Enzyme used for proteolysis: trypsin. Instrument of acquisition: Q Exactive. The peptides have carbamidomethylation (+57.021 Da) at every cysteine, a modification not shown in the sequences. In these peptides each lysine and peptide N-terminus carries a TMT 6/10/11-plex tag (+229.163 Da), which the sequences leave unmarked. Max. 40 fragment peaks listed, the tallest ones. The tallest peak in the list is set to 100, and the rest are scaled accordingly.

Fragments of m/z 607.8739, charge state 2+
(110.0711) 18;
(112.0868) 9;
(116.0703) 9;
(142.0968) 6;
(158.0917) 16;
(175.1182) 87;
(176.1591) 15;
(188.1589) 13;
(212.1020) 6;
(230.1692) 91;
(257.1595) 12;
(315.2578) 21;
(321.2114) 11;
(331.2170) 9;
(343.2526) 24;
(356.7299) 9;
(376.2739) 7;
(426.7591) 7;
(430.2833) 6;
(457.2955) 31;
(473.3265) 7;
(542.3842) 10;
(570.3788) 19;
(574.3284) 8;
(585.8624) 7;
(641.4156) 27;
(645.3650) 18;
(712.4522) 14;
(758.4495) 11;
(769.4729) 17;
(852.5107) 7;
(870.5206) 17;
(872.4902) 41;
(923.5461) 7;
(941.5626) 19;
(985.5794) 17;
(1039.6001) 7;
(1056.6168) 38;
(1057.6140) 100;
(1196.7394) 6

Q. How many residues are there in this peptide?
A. The peptide has 10 residues.

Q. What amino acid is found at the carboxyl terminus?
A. Arginine, symbol R.

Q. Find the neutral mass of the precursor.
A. From (m/z − 1.00728) × 2 we get 1213.733 Da.

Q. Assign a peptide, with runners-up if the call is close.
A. LNIAAGTAVR
How sure: 0.99
Next best: none close

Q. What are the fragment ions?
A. 112.0868: imm(R-NH3) | 158.0917: y1-NH3 | 175.1182: y1 | 230.1692: cleaved tag | 257.1595: y2-NH3 | 315.2578: a1 | 343.2526: b1 | 457.2955: b2 | 542.3842: a3 | 570.3788: b3 | 574.3284: y6 | 641.4156: b4 | 645.3650: y7 | 712.4522: b5 | 758.4495: y8 | 769.4729: b6 | 852.5107: b7-H2O | 870.5206: b7 | 872.4902: y9 | 923.5461: b8-H2O | 941.5626: b8

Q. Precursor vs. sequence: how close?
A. The mass error is -1.1 ppm, as the calculated m/z is 607.8746.

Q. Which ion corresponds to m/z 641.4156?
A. The signal at m/z 641.4156 is annotated b4: the first 4 residues (LNIA), charge 1+.